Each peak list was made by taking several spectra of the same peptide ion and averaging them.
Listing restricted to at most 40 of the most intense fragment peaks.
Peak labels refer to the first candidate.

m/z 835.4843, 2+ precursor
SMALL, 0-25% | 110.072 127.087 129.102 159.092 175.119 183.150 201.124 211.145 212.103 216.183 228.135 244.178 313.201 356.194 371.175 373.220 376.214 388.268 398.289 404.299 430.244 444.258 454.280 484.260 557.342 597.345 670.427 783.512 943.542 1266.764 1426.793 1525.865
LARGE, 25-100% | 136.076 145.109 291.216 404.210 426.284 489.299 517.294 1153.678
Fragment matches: {"y1": 175.119, "y3": 373.220, "y4": 444.258, "y5": 557.342, "y6": 670.427, "y7": 783.512, "y8": 943.542, "y10": 1153.678, "y11": 1266.764, "y12": 1426.793, "b1": 244.178, "b2": 404.210, "b3": 517.294, "y3-17": 356.194, "a1": 216.183, "a2": 376.214, "a3": 489.299, "internal LP-28": 183.150, "internal LP": 211.145, "internal C[Carbamidomethyl]LP": 371.175, "internal C[Carbamidomethyl]LPI": 484.260, "internal PIC[Carbamidomethyl]LI": 597.345, "intact tag": 145.109}
Best candidate: [iTRAQ4plex]-VC[Carbamidomethyl]LPIC[Carbamidomethyl]LILAPTR
Estimated confidence: 0.99
Other possibilities: none
Modified residues: an iTRAQ 4-plex tag on the N-terminus, carbamidomethylation on C2 and carbamidomethylation on C6; Bond coverage: 10 of 12

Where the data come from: The sample is from Plasmodium falciparum. Fragment ions were generated by HCD.